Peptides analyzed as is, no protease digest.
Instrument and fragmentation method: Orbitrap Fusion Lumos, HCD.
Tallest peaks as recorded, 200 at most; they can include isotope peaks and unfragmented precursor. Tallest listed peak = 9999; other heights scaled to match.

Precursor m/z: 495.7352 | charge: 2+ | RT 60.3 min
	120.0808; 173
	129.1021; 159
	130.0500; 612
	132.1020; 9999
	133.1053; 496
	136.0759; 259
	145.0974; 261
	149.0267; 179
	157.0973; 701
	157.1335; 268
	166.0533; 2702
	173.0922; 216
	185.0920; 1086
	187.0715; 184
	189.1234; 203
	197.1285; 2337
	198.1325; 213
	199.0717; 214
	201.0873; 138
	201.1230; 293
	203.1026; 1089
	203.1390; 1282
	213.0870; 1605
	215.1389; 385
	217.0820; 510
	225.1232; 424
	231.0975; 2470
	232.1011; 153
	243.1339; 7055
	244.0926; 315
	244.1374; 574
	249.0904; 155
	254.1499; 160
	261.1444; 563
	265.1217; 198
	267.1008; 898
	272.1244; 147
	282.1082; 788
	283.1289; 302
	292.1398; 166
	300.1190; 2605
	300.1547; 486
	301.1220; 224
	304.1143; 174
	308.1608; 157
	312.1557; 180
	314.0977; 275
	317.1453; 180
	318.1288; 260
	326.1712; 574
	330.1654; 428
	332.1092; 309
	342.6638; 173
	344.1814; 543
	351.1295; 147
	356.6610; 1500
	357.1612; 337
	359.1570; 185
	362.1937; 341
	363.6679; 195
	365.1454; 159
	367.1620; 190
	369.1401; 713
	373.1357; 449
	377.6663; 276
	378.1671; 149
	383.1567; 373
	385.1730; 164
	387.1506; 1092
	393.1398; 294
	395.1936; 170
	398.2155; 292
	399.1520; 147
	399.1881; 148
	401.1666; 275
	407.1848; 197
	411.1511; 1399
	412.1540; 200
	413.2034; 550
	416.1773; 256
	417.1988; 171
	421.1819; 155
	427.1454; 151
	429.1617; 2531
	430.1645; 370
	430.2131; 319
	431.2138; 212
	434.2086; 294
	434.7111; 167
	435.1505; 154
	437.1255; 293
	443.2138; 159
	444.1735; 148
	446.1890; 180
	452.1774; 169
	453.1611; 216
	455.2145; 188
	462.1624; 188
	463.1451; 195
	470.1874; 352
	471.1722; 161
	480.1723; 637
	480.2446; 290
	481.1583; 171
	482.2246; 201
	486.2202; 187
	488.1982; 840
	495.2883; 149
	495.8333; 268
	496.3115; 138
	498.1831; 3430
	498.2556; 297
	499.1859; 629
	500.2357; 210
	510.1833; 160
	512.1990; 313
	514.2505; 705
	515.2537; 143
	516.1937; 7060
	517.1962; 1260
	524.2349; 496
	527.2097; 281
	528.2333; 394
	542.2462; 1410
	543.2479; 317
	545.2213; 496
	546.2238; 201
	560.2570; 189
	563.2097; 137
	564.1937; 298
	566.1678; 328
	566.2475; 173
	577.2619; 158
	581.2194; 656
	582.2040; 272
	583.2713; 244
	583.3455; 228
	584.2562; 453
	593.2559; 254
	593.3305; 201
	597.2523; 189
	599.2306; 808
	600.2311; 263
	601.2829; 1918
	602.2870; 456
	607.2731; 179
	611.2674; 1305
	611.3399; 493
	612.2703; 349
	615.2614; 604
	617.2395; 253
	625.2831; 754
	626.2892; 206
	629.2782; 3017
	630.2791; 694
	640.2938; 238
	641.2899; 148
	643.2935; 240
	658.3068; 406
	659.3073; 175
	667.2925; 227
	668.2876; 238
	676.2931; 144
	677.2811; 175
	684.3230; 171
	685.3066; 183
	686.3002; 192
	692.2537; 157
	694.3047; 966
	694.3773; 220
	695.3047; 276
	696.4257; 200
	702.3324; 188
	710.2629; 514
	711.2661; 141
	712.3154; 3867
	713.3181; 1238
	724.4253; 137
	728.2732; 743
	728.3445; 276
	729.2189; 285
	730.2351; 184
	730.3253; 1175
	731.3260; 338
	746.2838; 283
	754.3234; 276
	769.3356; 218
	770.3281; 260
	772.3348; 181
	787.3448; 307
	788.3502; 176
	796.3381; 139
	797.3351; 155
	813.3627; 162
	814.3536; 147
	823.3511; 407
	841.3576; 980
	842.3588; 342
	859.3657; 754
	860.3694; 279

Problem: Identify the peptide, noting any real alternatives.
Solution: SPDSEITEL
Chance of being right: 99%
Alternatives: n/a

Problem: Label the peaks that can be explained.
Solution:
ion	m/z
y(1)	132.1020
y(2)	261.1444
y(3)	362.1937
b(2)	185.0920
b(3)	300.1190
b(4)	387.1506
b(5)	516.1937
b(6)	629.2782
b(7)	730.3253
b(8)	859.3657
y(2)-H2O	243.1339
y(3)-H2O	344.1814
b(3)-H2O	282.1082
b(4)-H2O	369.1401
b(5)-H2O	498.1831
b(6)-H2O	611.2674
b(7)-H2O	712.3154
b(8)-H2O	841.3576
a(2)	157.0973
a(3)	272.1244
a(4)	359.1570
a(5)	488.1982
a(6)	601.2829
a(7)	702.3324
internal-IT-H2O	197.1285
internal-SE-H2O	199.0717
internal-TE-CO	203.1026
internal-PD	213.0870
internal-IT	215.1389
internal-SE	217.0820
internal-TE	231.0975
internal-SEI-H2O	312.1557
internal-DSE-H2O	314.0977
internal-SEI	330.1654
internal-DSE	332.1092
internal-PDSE	429.1617
internal-SEIT	431.2138
internal-PDSEI	542.2462
internal-PDSEIT	643.2935
y(1) iso1	133.1053
internal-IT-H2O iso1	198.1325
internal-TE iso1	232.1011
y(2)-H2O iso1	244.1374
b(3) iso1	301.1220
internal-PDSE iso1	430.1645
b(5)-H2O iso1	499.1859
b(5) iso1	517.1962
internal-PDSEI iso1	543.2479
a(6) iso1	602.2870
b(6)-H2O iso1	612.2703
b(6) iso1	630.2791
b(7)-H2O iso1	713.3181
b(7) iso1	731.3260
b(8)-H2O iso1	842.3588
b(8) iso1	860.3694

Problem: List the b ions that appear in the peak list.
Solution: b2, b3, b4, b5, b6, b7 and b8.

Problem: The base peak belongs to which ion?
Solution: Assignment for m/z 132.1020: y(1), i.e. the last residue (L), charge 1+.

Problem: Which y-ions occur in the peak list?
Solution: y1, y2 and y3.